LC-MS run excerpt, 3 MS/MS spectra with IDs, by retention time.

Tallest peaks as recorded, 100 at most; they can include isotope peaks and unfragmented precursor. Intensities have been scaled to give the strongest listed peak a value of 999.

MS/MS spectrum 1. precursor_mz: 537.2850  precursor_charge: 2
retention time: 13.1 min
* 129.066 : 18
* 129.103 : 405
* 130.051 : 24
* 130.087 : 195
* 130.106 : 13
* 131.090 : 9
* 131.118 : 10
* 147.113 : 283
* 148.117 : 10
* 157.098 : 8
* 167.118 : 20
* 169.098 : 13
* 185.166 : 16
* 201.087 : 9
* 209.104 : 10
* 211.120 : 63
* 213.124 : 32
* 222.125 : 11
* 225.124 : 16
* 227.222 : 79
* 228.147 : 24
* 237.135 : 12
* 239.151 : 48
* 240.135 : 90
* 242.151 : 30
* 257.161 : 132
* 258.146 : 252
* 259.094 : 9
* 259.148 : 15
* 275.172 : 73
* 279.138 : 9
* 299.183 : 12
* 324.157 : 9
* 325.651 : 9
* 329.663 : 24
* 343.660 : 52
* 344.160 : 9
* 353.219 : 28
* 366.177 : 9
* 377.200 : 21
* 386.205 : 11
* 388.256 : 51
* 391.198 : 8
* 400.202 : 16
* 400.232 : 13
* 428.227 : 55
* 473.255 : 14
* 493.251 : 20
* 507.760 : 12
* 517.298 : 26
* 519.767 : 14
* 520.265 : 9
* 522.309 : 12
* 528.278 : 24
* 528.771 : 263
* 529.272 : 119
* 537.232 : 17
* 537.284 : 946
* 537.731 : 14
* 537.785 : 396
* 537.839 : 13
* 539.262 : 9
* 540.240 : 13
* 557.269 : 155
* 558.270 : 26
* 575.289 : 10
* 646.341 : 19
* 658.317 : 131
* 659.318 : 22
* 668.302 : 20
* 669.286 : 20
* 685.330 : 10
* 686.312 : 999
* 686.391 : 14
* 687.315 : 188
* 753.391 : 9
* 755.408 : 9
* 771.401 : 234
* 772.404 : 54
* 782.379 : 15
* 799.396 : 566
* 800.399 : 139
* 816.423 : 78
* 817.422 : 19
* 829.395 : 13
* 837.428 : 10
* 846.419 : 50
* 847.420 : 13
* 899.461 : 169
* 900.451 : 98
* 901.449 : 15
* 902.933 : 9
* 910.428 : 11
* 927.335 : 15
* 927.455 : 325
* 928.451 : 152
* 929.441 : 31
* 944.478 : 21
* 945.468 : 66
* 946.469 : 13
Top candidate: ARAEEELQK (confidence 99%)
Identified fragments: 147.113: y1, 275.172: y2, 388.256: y3, 517.298: y4, 646.341: y5, 846.419: y7, 228.147: b2, 299.183: b3, 428.227: b4, 557.269: b5, 279.138: b5++, 686.312: b6, 343.660: b6++, 799.396: b7, 400.202: b7++, 927.455: b8, 129.103: y1-H2O, 130.087: y1-NH3, 257.161: y2-H2O, 258.146: y2-NH3, 829.395: y7-NH3, 493.251: y8-NH3++, 211.120: b2-NH3, 539.262: b5-H2O, 540.240: b5-NH3, 668.302: b6-H2O, 669.286: b6-NH3, 391.198: b7-H2O++, 910.428: b8-NH3, 400.232: a4, 529.272: a5, 658.317: a6, 771.401: a7, 899.461: a8, 528.278: p-H2O++, 528.771: p-NH3++, 537.284: p++, 201.087: int(AE), 242.151: int(LQ), 259.094: int(EE), 130.106: y1-H2O isotope, 131.090: y1-NH3 isotope, 148.117: y1 isotope, 259.148: y2-NH3 isotope, 344.160: b6++ isotope, 537.785: p++ isotope, 558.270: b5 isotope, 659.318: a6 isotope, 687.315: b6 isotope, 772.404: a7 isotope, 800.399: b7 isotope, 847.420: y7 isotope, 928.451: b8 isotope

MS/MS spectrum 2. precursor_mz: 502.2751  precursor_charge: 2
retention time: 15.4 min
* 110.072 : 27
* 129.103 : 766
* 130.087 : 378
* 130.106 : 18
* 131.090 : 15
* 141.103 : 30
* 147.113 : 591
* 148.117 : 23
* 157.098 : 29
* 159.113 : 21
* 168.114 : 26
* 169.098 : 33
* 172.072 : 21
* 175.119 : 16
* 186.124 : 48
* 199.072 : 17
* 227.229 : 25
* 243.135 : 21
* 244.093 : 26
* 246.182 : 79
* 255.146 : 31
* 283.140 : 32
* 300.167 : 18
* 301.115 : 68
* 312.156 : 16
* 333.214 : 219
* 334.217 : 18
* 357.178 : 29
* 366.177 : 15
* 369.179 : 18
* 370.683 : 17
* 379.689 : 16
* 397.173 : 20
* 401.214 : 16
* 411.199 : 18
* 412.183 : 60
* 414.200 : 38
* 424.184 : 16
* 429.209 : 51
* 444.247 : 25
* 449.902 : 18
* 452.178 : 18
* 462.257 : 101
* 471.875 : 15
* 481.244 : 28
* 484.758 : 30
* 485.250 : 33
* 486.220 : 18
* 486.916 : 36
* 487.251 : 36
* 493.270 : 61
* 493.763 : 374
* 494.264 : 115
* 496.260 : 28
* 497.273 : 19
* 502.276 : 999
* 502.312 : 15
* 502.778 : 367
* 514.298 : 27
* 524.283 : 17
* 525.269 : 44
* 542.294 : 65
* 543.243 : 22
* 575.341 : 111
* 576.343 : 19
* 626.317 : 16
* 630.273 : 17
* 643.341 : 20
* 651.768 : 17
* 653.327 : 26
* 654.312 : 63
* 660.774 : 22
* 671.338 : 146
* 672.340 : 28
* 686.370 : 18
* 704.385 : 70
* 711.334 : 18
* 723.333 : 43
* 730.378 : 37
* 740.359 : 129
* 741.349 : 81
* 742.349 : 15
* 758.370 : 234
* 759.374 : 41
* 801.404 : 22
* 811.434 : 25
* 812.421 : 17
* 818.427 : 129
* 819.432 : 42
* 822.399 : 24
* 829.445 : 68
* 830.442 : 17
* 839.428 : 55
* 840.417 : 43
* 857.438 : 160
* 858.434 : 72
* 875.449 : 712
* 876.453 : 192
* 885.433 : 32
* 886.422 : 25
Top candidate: KGNELESVK (confidence 99%)
Identified fragments: 147.113: y1, 246.182: y2, 333.214: y3, 462.257: y4, 575.341: y5, 704.385: y6, 818.427: y7, 875.449: y8, 186.124: b2, 300.167: b3, 429.209: b4, 542.294: b5, 671.338: b6, 758.370: b7, 379.689: b7++, 857.438: b8, 129.103: y1-H2O, 130.087: y1-NH3, 444.247: y4-H2O, 686.370: y6-H2O, 801.404: y7-NH3, 168.114: b2-H2O, 169.098: b2-NH3, 283.140: b3-NH3, 411.199: b4-H2O, 412.183: b4-NH3, 524.283: b5-H2O, 525.269: b5-NH3, 653.327: b6-H2O, 654.312: b6-NH3, 740.359: b7-H2O, 741.349: b7-NH3, 370.683: b7-H2O++, 839.428: b8-H2O, 840.417: b8-NH3, 401.214: a4, 514.298: a5, 643.341: a6, 730.378: a7, 829.445: a8, 493.270: p-H2O++, 493.763: p-NH3++, 502.276: p++, 172.072: int(GN), 243.135: int(EL), 244.093: int(NE), 301.115: int(GNE), 357.178: int(NEL), 414.200: int(GNEL), 486.220: int(NELE), 130.106: y1-H2O isotope, 131.090: y1-NH3 isotope, 148.117: y1 isotope, 334.217: y3 isotope, 494.264: p-NH3++ isotope, 502.778: p++ isotope, 576.343: y5 isotope, 672.340: b6 isotope, 742.349: b7-NH3 isotope, 759.374: b7 isotope, 819.432: y7 isotope, 830.442: a8 isotope, 858.434: b8 isotope, 876.453: y8 isotope

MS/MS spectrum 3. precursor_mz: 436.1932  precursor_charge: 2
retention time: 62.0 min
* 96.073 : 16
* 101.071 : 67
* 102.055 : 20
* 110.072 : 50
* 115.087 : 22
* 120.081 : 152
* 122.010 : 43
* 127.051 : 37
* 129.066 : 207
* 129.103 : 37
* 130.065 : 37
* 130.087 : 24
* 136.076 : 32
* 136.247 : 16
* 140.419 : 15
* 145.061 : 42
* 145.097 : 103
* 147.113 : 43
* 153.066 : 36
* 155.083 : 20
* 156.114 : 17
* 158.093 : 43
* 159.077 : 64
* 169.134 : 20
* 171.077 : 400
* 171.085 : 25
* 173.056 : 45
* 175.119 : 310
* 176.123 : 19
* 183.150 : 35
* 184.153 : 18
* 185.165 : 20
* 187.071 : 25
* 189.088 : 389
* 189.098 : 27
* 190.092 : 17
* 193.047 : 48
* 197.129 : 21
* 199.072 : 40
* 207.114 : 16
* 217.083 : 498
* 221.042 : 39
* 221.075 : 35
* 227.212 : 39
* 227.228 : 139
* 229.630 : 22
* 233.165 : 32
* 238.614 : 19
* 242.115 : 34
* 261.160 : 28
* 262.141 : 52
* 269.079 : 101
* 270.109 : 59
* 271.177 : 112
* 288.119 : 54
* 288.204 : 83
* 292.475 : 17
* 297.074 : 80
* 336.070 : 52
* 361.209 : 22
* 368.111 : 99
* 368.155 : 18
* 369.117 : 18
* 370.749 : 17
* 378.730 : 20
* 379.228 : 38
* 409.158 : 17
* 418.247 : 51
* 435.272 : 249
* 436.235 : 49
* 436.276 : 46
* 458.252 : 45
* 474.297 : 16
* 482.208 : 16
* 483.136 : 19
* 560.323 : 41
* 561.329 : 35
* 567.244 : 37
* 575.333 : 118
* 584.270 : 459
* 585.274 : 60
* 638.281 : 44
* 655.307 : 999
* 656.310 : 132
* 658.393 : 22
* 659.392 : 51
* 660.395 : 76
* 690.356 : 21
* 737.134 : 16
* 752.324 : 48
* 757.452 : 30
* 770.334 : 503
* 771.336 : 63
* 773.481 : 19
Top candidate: TDAC[+45.9877]FIR (confidence 90%)
Identified fragments: 175.119: y1, 288.204: y2, 584.270: y4, 655.307: y5, 770.334: y6, 217.083: b2, 288.119: b3, 158.093: y1-NH3, 271.177: y2-NH3, 418.247: y3-NH3, 567.244: y4-NH3, 638.281: y5-NH3, 752.324: y6-H2O, 199.072: b2-H2O, 270.109: b3-H2O, 189.088: a2, 159.077: int(DA-CO), 187.071: int(DA), 193.047: int(AC[+45.9877]-CO), 221.042: int(AC[+45.9877]), 233.165: int(FI-CO), 261.160: int(FI), 269.079: int(C[+45.9877]F-CO), 297.074: int(C[+45.9877]F), 336.070: int(DAC[+45.9877]), 368.111: int(AC[+45.9877]F), 483.136: int(DAC[+45.9877]F), 120.081: imm. F, 176.123: y1 isotope, 190.092: a2 isotope, 369.117: int(AC[+45.9877]F) isotope, 585.274: y4 isotope, 656.310: y5 isotope, 771.336: y6 isotope

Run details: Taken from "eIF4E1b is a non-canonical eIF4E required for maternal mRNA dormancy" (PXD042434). The material is from Danio rerio. The study asks how the germline-specific cap-binding protein eIF4E1b stores and represses maternal mRNAs in zebrafish. Interaction partners were identified by anti-GFP immunoprecipitation with mass spectrometry from oocytes and embryos expressing GFP-tagged eIF4E1b or eIF4E1c, with wild-type lysates as bead controls. TMT proteomics of embryo stages and proteomics of mutant gonads were also performed. The digestion used trypsin. Fragmented using HCD.